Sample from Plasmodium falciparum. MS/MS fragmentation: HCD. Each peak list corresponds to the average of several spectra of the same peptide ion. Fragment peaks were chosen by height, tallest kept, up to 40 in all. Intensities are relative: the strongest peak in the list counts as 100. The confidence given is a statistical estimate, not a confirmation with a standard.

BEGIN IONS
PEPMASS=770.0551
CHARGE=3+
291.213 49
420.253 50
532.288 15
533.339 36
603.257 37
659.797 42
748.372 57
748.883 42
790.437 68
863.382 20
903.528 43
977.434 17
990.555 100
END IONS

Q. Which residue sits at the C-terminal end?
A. K (lysine).

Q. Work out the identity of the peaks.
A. y1 291.21, y2 420.25, y3 533.34, y5 790.44, y6 903.53, y7 990.56, b4 532.29, b6 748.37, b7 863.38, b8 977.43

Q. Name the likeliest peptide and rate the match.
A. [+144.1021]-SVSNESDNNNLSLEQLEK[+144.1021] (confident, 99%)

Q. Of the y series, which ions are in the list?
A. y1, y2, y3, y5, y6 and y7.

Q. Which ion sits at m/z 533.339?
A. The identity of the m/z 533.339 peak is y3: the last 3 residues (LEK), charge 1+.

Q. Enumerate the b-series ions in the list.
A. b4, b6, b7 and b8.